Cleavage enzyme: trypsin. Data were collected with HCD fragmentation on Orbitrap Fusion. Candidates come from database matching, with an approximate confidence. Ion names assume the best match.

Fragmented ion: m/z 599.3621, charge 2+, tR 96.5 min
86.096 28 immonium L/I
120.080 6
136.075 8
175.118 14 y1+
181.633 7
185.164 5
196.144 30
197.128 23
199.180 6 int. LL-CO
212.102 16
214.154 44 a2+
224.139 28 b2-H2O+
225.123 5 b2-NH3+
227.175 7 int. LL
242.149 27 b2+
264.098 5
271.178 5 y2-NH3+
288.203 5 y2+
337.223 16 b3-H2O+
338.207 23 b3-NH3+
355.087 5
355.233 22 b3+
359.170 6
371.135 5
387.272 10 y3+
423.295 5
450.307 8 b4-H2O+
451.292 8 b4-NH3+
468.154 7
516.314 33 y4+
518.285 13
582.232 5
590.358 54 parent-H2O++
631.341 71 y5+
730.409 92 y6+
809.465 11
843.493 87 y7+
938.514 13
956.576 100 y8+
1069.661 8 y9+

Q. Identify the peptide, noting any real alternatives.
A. QLLLVDEVIR (very high, 99%)

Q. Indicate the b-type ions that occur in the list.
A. b2 and b3.

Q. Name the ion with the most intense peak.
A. Ion y8+ is the peak at m/z 956.576: the last 8 residues (LLVDEVIR), charge 1+.

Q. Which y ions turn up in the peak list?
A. y1, y2, y3, y4, y5, y6, y7, y8 and y9.

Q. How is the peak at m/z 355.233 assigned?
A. m/z 355.233 represents b3+, namely the first 3 residues (QLL), charge 1+.